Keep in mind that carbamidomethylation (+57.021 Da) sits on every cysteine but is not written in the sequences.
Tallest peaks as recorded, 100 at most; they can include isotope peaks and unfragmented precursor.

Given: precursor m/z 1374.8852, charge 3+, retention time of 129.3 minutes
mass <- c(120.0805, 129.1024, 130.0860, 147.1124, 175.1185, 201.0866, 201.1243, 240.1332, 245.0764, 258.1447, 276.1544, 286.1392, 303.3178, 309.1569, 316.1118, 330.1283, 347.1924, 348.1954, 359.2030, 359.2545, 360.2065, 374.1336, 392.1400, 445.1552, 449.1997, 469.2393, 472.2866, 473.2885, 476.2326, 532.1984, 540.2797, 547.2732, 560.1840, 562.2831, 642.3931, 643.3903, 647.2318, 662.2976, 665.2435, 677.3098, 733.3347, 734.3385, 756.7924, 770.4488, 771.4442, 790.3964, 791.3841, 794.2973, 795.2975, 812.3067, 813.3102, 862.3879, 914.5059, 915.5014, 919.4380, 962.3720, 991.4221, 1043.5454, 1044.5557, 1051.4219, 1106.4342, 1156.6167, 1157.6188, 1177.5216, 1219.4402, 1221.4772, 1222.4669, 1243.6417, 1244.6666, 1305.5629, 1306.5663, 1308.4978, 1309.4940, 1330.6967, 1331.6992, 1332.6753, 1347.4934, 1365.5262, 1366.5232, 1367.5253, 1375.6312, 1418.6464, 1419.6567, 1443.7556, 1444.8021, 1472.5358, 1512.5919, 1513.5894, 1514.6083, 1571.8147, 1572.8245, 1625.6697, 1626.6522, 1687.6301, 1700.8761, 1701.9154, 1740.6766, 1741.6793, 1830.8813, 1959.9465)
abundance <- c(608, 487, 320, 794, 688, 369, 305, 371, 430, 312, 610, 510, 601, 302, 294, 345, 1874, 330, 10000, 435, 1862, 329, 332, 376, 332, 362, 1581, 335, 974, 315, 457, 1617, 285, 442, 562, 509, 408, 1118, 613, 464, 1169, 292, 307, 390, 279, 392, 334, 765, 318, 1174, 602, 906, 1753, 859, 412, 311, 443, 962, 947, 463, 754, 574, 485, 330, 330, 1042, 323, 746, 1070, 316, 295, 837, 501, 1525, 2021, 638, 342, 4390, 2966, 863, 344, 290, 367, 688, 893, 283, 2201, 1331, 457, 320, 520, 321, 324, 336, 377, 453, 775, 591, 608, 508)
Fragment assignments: y1 at 147.1124, y2 at 276.1544, y3 at 347.1924, y4 at 476.2326, y5 at 547.2732, y6 at 662.2976, y7 at 733.3347, y8 at 862.3879, y9 at 991.4221, y10 at 1106.4342, y11 at 1221.4772, y12 at 1308.4978, y13 at 1365.5262, y14 at 1512.5919, y14++ at 756.7924, y15 at 1625.6697, y16 at 1740.6766, b3 at 316.1118, b6 at 665.2435, b7 at 812.3067, b10 at 1051.4219, y1-H2O at 129.1024, y1-NH3 at 130.0860, y2-H2O at 258.1447, y13-H2O at 1347.4934, b6-H2O at 647.2318, b7-H2O at 794.2973, b9-H2O at 962.3720, internal PAA at 240.1332, internal AEE at 330.1283, internal DDDV at 445.1552, internal PAASAA at 469.2393, F immonium at 120.0805, y3 M+1 at 348.1954, y7 M+1 at 734.3385, b7-H2O M+1 at 795.2975, b7 M+1 at 813.3102, y12 M+1 at 1309.4940, y13 M+1 at 1366.5232, y13 M+2 at 1367.5253, y14 M+1 at 1513.5894, y16 M+1 at 1741.6793
Top candidate: ADEFDSFPAASAAAAEEEEDDDVDLFGSDDEEADAEAEK - near certain
Modified residues: none | Monoisotopic mass: 4121.6305 Da | Precursor mass error: +0.8 ppm | Intensity explained: 45% | Backbone bonds with an ion: 20 of 38 | Order not fixed by the main ion series: A1-E3, F4-S6, P8-A10, S11-V23
Probably mixed in: GVEYLDLEEEQLSSLEGSQGLIPSR/2 at m/z 1374.69, with y1 at 175.1185, b3 at 286.1392, y3 at 359.2030, b4 at 449.1997, y4 at 472.2866, b5 at 562.2831, y6 at 642.3931, b6 at 677.3098, y7 at 770.4488, b7 at 790.3964, y9 at 914.5059, b8 at 919.4380, y10 at 1043.5454, b10 at 1177.5216, y13 at 1330.6967, y16 at 1700.8761

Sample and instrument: Digestion enzyme: trypsin. How were the ions fragmented? By HCD.